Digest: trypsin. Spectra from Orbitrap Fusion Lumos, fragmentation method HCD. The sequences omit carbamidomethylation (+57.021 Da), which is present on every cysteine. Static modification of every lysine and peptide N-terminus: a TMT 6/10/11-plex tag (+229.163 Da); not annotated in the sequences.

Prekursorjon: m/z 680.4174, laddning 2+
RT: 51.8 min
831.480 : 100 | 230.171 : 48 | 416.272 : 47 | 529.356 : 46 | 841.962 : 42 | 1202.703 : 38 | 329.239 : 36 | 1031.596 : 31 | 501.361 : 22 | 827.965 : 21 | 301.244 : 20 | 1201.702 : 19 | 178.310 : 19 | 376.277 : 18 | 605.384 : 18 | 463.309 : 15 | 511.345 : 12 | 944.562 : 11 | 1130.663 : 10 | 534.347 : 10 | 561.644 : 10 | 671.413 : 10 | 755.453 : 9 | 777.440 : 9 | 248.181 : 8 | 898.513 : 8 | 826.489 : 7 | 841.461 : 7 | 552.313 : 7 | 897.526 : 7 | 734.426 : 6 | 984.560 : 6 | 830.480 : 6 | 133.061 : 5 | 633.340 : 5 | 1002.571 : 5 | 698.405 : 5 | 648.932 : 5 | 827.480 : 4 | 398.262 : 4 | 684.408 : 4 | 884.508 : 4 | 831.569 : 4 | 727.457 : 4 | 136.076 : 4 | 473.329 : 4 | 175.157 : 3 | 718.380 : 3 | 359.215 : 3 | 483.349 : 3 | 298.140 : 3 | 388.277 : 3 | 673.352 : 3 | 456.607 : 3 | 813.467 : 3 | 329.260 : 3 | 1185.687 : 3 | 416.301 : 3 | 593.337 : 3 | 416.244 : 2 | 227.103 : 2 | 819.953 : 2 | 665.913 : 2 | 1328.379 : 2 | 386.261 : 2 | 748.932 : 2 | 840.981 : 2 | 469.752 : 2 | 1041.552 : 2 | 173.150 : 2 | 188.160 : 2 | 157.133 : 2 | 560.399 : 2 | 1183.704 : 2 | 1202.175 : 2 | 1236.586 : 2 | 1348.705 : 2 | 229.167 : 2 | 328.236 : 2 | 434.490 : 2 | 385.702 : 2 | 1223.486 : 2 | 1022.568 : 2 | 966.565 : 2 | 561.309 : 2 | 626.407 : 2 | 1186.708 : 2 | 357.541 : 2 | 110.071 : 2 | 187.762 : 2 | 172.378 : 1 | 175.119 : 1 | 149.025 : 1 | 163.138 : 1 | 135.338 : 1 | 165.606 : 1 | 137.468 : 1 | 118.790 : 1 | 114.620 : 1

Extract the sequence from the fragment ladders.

The 2+ precursor at m/z 680.4174 corresponds to a neutral mass of 1358.820 Da.

Stepping through the y ions from the C-terminus, beginning from water plus a proton (19.018):
y1 376.277: +357.259 = K(+229.16)
y2 463.309: +87.032 = S
y3 534.347: +71.038 = A
y4 605.384: +71.037 = A
y5 734.426: +129.042 = E
y6 831.480: +97.054 = P
y7 944.562: +113.082 = L/I
y8 1031.596: +87.034 = S
From the end of the y ladder to the whole peptide (MH+): 328.23 = V with the terminal +229.16

The b ions, taken from the N-terminus, build up from a proton (1.007):
b1 329.239: +328.232 = V with the terminal +229.16
b2 416.272: +87.033 = S
b3 529.356: +113.084 = L/I
b4 626.407: +97.051 = P
b5 755.453: +129.046 = E
b6 826.489: +71.036 = A
b7 897.526: +71.037 = A
b8 984.560: +87.034 = S
MH+ minus water minus the last b ion: 357.26 = K(+229.16)

The matched sequence, VSLPEAASK, has a theoretical mass of 1358.818 Da. Note that the steps do not separate L from I.

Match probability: 99%
Peak identities:
227.103 → internal PE
230.171 → cleaved tag
298.140 → internal PEA
301.244 → a(1)
329.239 → b(1)
376.277 → y(1)
388.277 → a(2)
398.262 → b(2)-H2O
416.244 → y(6)(2+)
416.272 → b(2)
463.309 → y(2)
501.361 → a(3)
511.345 → b(3)-H2O
529.356 → b(3)
534.347 → y(3)
605.384 → y(4)
626.407 → b(4)
671.413 → parent-H2O(2+)
727.457 → a(5)
734.426 → y(5)
755.453 → b(5)
813.467 → y(6)-H2O
826.489 → b(6)
831.480 → y(6)
897.526 → b(7)
944.562 → y(7)
984.560 → b(8)
1031.596 → y(8)